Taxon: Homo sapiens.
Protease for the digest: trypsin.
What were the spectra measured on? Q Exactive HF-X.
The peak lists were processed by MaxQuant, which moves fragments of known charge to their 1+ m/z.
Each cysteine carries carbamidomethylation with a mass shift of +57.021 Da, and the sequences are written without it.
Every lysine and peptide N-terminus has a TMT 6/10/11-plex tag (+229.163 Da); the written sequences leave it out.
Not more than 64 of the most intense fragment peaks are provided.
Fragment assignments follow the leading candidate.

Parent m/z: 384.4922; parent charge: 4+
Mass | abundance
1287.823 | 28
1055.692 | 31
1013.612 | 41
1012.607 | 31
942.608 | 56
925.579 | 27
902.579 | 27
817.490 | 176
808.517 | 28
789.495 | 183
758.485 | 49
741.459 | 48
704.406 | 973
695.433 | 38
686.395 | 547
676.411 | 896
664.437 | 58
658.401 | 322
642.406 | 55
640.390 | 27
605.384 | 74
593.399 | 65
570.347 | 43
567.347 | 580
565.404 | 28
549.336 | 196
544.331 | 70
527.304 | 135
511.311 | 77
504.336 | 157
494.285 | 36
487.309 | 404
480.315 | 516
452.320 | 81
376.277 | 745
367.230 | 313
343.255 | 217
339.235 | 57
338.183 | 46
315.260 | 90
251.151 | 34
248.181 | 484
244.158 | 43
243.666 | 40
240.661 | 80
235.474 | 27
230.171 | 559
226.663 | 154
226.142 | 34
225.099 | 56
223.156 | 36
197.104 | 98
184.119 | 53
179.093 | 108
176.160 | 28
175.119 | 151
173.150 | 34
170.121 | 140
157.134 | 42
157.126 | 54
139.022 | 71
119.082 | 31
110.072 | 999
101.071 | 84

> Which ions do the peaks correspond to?
* 110.07 = immonium H
* 704.41 = b4+
* 676.41 = a4+
* 376.28 = y1+
* 567.35 = b3+
* 230.17 = intact tag
* 686.40 = b4-H2O+
* 480.32 = b2+
* 487.31 = y2-NH3+
* 367.23 = b1+
* 549.34 = b3-H2O+
* 789.50 = a5+
* 817.49 = b5+
* 504.34 = y2+
* 197.10 = SH-CO internal
* 101.07 = immonium Q
* 452.32 = a2+
* 240.66 = b2++
* 605.38 = y3+
* 339.24 = a1+
* 225.10 = SH internal
* 184.12 = b1++
* 338.18 = LSH internal
* 244.16 = y2-NH3++
* 1013.61 = b7-H2O+
* 223.16 = HL-CO internal
* 251.15 = HL internal
* 235.47 = b4+++

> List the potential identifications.
HLSHLLTQK
How sure: 99%

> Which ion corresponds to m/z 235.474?
The peak at m/z 235.474 is assigned to b4+++, which represents the first 4 residues (HLSH), charge 3+.

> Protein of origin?
ATP-dependent DNA helicase Q5 (RECQL5, O94762), residues 944 to 952.

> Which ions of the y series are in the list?
y1, y2 and y3.

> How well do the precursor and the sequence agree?
By calculation the m/z is 384.4922, which means an error of 0.0 ppm.